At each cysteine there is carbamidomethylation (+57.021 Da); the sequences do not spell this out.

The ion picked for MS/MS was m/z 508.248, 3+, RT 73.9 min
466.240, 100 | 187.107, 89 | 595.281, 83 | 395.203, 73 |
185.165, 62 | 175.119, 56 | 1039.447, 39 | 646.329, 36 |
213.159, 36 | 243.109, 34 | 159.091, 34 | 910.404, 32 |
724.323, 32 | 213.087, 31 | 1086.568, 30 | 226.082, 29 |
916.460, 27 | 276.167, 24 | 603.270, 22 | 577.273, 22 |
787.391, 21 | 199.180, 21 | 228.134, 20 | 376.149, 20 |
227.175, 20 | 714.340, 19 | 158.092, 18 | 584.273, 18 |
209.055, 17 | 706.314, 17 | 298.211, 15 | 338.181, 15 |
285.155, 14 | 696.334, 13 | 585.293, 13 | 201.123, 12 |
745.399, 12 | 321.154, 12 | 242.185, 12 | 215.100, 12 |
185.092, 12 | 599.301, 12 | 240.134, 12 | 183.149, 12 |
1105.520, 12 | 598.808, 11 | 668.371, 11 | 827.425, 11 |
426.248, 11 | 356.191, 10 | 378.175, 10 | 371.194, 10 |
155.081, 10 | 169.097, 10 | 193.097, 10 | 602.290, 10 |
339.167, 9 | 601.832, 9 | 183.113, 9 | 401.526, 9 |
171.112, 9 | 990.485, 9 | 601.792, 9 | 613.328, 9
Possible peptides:
* NQLKEWEEAGYR (secure, 99%)
Formula: C67H99N19O22
Theoretical neutral mass: 1521.7212 Da
Bonds covered: 10 of 11
Species: Ruegeria pomeroyi
Order not fixed by the main ion series: N1-Q2
Ions assigned:
  175.12 y1
  338.18 y2
  395.20 y3
  466.24 y4
  595.28 y5
  724.32 y6
  910.40 y7
  1039.45 y8
  584.27 y9++
  243.11 b2
  356.19 b3
  613.33 b5
  158.09 y1-NH3
  321.15 y2-NH3
  378.18 y3-NH3
  577.27 y5-H2O
  706.31 y6-H2O
  696.33 y11-NH3++
  226.08 b2-NH3
  339.17 b3-NH3
  242.19 internal LK
  159.09 Imm-W

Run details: Organisms in this study: Alteromonas macleodii and Ruegeria pomeroyi DSS-3. Conditions of this sample: strain: DSS-3; material: cells; medium: acetate. Digestion enzyme: trypsin. Data acquired on Orbitrap Fusion.